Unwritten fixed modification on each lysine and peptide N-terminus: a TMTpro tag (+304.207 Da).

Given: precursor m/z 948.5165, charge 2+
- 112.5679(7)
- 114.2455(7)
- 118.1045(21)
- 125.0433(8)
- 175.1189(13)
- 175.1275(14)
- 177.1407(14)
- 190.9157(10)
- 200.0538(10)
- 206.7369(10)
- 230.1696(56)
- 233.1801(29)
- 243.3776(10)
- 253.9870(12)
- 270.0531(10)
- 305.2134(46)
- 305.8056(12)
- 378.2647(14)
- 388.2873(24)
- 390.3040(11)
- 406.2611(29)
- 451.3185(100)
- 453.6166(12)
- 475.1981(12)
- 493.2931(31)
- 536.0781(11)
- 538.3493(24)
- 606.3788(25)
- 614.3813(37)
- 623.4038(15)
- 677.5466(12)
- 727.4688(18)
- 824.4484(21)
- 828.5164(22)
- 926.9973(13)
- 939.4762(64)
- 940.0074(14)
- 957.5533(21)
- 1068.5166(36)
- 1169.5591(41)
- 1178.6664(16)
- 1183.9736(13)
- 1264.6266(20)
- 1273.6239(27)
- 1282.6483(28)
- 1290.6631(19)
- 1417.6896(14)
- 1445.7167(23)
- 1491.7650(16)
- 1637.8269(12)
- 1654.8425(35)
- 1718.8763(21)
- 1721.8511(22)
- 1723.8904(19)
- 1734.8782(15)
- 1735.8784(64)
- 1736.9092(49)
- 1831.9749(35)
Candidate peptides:
* TSIW(diox)DETLYK (0.90)
Molecular formula: C74[13C]14H136N14[15N]4O27
Precursor mass error: +0.6 ppm
Explained intensity: 47%
Cleavages seen: 9 of 9
Neutral mass: 1895.018 Da
Order taken from the database: none
Explained peaks:
mz,ion
451.3185,y1
939.4762,b5
305.2134,cleaved tag
1169.5591,b7
614.3813,y2
1068.5166,b6
493.2931,b2
406.2611,b1
1282.6483,b8
1273.6239,y7-17
606.3788,b3
1445.7167,b9
828.5164,y4
824.4484,b4
957.5533,y5
1264.6266,b8-18
1290.6631,y7
727.4688,y3
940.0074,p-17^2+
378.2647,a1

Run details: organism=Mus musculus. Experimental condition: strain: C57BL/6J; genotype: wild type; mixed in run: ages 6, 15, 24 and 30 months. Protein cleavage by trypsin. Instrument | Orbitrap Fusion Lumos.